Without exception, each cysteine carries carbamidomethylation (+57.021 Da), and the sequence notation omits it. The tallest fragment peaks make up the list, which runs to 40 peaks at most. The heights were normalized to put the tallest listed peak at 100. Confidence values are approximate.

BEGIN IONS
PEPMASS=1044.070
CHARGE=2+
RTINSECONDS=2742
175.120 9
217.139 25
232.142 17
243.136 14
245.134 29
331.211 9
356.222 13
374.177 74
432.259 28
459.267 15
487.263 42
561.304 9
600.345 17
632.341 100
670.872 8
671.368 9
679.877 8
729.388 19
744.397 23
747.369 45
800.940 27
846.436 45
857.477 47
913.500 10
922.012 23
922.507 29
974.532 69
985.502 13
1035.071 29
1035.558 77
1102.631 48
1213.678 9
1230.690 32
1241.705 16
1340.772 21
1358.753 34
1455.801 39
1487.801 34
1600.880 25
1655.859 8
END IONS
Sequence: MLEILEQQKKVDAETVGR
Conf.: confident, 99%
Explained intensity: 100%
Cleavages seen: 16 of 17
Source protein: Uridine 5'-monophosphate synthase (UMPS, P11172)
Location: 179-196
Taxon: Homo sapiens
Measured neutral mass: 2086.125 Da
Ion assignments: 175.120 is y1 +R | 232.142 is y2 +G | 331.211 is y3 +V | 432.259 is y4 +T | 561.304 is y5 +E | 632.341 is y6 +A | 747.369 is y7 +D | 846.436 is y8 +V | 974.532 is y9 +K | 1102.631 is y10 +K | 1230.690 is y11 +Q | 1358.753 is y12 +Q | 679.877 is y12++ | 1487.801 is y13 +E | 744.397 is y13++ | 1600.880 is y14 +L | 800.940 is y14++ | 857.477 is y15++ +I | 922.012 is y16++ +E | 245.134 is b2 +ML | 374.177 is b3 +E | 487.263 is b4 +I | 600.345 is b5 +L | 729.388 is b6 +E | 985.502 is b8 +QQ | 1241.705 is b10 +KK | 1340.772 is b11 +V | 1455.801 is b12 +D | 1655.859 is b14 +AE | 1213.678 is y11-NH3 | 670.872 is y12-H2O++ | 671.368 is y12-NH3++ | 913.500 is y16-NH3++ | 217.139 is a2 | 459.267 is a4 | 1035.071 is precursor-H2O++ | 1035.558 is precursor-NH3++ | 243.136 is internal-LE | 356.222 is internal-LEI | 922.507 is y16++ isotope

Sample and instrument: Taxon: Homo sapiens. Peptides were generated by digestion with trypsin. Spectra were acquired by HCD fragmentation.